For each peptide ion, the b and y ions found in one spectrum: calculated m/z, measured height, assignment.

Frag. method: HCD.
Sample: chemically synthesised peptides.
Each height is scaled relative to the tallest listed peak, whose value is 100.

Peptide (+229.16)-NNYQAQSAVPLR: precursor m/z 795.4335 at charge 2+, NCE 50
175.119(100%)[y1+]  288.203(5%)[y2+]  344.213(67%)[b1+]  385.256(35%)[y3+]  458.256(87%)[b2+]
484.324(5%)[y4+]  555.361(3%)[y5+]  621.319(38%)[b3+]  642.393(3%)[y6+]  749.378(32%)[b4+]
770.452(1%)[y7+]  820.415(14%)[b5+]  841.489(2%)[y8+]  948.474(6%)[b6+]  969.548(1%)[y9+]
1035.506(2%)[b7+]

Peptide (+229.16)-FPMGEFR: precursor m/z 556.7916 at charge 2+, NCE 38
175.119(42%)[y1+]  322.187(100%)[y2+]  368.676(2%)[y6++]  377.239(75%)[b1+]  451.230(1%)[y3+]
474.291(5%)[b2+]  508.251(5%)[y4+]  605.332(14%)[b3+]  639.292(6%)[y5+]  662.353(23%)[b4+]
736.345(77%)[y6+]  791.396(51%)[b5+]

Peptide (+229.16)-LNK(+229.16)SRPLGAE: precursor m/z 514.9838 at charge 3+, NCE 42
148.060(84%)[y1+]  219.098(30%)[y2+]  276.119(5%)[y3+]  343.254(43%)[b1+]  389.203(5%)[y4+]
407.781(100%)[b3++]  451.297(46%)[b4++]  457.297(30%)[b2+]  486.256(35%)[y5+]  529.348(11%)[b5++]
543.827(8%)[y8++]  577.874(5%)[b6++]  600.849(38%)[y9++]  634.416(5%)[b7++]  642.357(11%)[y6+]
662.927(14%)[b8++]  729.389(27%)[y7+]  901.587(3%)[b4+]  1086.647(5%)[y8+]  1200.690(5%)[y9+]

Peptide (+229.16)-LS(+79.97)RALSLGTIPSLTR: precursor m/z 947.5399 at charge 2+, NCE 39
175.119(100%)[y1+]  276.167(12%)[y2+]  343.254(44%)[b1+]  389.251(7%)[y3+]  573.336(42%)[y5+]
686.420(10%)[y6+]  692.917(14%)[y13++]  844.489(18%)[y8+]  957.573(11%)[y9+]  1044.605(9%)[y10+]
1157.689(12%)[y11+]  1228.726(17%)[y12+]

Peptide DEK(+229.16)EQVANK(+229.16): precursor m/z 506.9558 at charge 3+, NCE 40
245.077(23%)[b2+]  301.671(10%)[b3++]  366.192(5%)[b4++]  376.276(49%)[y1+]  490.319(59%)[y2+]
561.356(100%)[y3+]  602.335(46%)[b3+]  660.424(32%)[y4+]  731.377(27%)[b4+]  788.483(2%)[y5+]
859.436(19%)[b5+]

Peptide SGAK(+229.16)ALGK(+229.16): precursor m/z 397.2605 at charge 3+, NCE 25
145.061(8%)[b2+]  216.098(7%)[b3+]  273.694(3%)[y3++]  287.182(20%)[b4++]  322.700(11%)[b5++]
376.276(9%)[y1+]  379.242(4%)[b6++]  433.297(100%)[y2+]  487.842(12%)[y5++]  523.360(2%)[y6++]
546.381(28%)[y3+]  573.356(14%)[b4+]  617.418(15%)[y4+]  644.393(14%)[b5+]

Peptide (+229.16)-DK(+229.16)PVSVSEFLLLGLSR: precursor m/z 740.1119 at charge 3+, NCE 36
175.119(24%)[y1+]  262.151(6%)[y2+]  345.197(41%)[b1+]  351.731(36%)[b2++]  375.235(4%)[y3+]
386.258(2%)[y7++]  400.258(10%)[b3++]  432.257(35%)[y4+]  449.792(40%)[b4++]  493.308(70%)[b5++]
542.842(43%)[b6++]  545.341(42%)[y5+]  586.358(36%)[b7++]  650.879(99%)[b8++]  658.425(44%)[y6+]
702.455(9%)[b2+]  710.414(15%)[y13++]  724.414(100%)[b9++]  771.509(33%)[y7+]  780.956(80%)[b10++]
799.508(1%)[b3+]  837.498(33%)[b11++]  894.040(7%)[b12++]  898.576(5%)[b4+]  918.577(35%)[y8+]
922.550(8%)[b13++]  937.569(39%)[y15++]  979.092(1%)[b14++]  985.608(6%)[b5+]  1022.608(11%)[b15++]
1047.620(19%)[y9+]  1084.677(4%)[b6+]  1134.652(49%)[y10+]  1171.709(2%)[b7+]  1233.720(12%)[y11+]
1300.751(5%)[b8+]  1320.752(23%)[y12+]  1419.821(4%)[y13+]  1447.820(3%)[b9+]  1516.873(22%)[y14+]
1560.904(2%)[b10+]

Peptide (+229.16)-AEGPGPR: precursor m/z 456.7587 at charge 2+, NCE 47
175.119(100%)[y1+]  272.172(10%)[y2+]  301.207(25%)[b1+]  329.193(8%)[y3+]  426.246(9%)[y4+]
430.250(54%)[b2+]  483.267(32%)[y5+]  487.271(66%)[b3+]  584.324(10%)[b4+]  641.346(10%)[b5+]

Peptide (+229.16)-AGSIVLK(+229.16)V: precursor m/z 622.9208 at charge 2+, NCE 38
301.207(74%)[b1+]  358.229(32%)[b2+]  445.261(58%)[b3+]  475.344(64%)[y2+]  558.345(74%)[b4+]
564.381(100%)[b7++]  588.428(66%)[y3+]  657.413(77%)[b5+]  687.497(39%)[y4+]  770.497(37%)[b6+]
800.581(11%)[y5+]  887.613(8%)[y6+]  944.634(30%)[y7+]